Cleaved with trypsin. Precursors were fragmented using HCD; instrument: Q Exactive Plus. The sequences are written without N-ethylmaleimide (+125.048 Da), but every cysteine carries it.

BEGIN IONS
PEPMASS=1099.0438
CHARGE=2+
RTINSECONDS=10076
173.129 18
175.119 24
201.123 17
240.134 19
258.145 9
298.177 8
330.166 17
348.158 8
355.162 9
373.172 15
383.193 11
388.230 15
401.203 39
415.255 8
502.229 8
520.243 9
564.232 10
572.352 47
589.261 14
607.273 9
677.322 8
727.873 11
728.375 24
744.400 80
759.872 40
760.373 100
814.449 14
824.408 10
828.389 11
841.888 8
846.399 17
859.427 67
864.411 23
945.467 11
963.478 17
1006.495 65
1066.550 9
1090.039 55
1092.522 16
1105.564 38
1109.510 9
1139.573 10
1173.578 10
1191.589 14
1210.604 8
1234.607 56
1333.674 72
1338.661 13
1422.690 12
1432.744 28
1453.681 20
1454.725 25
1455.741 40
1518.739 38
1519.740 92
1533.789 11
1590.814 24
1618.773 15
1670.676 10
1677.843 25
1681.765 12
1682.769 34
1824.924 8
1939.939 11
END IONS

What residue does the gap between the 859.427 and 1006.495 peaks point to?
The residue mass of phenylalanine (F) is 147.068, which matches the gap of 147.068.

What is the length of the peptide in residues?
Residues: 20.

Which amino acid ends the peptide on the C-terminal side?
Residue: arginine (R).

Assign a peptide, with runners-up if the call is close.
EKDFSGTVVEVFN[+0.9840]GDAINVR
Conf.: 99%

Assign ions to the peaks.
{"173.129": "TV-CO internal", "175.119": "y1", "201.123": "TV internal", "240.134": "b2-H2O", "258.145": "b2", "355.162": "b3-H2O", "373.172": "b3", "388.230": "y3", "502.229": "b4-H2O", "520.243": "b4", "572.352": "y5", "589.261": "b5-H2O", "607.273": "b5", "744.400": "y7", "846.399": "b8-H2O", "859.427": "y8", "864.411": "b8", "945.467": "b9-H2O", "963.478": "b9", "1006.495": "y9", "1090.039": "p-H2O++", "1092.522": "b10", "1105.564": "y10", "1173.578": "b11-H2O", "1191.589": "b11", "1234.607": "y11", "1333.674": "y12", "1338.661": "b12", "1432.744": "y13", "1453.681": "b13", "1533.789": "y14", "1590.814": "y15", "1677.843": "y16", "1824.924": "y17", "1939.939": "y18"}

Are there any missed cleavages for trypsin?
1 altogether: after K2.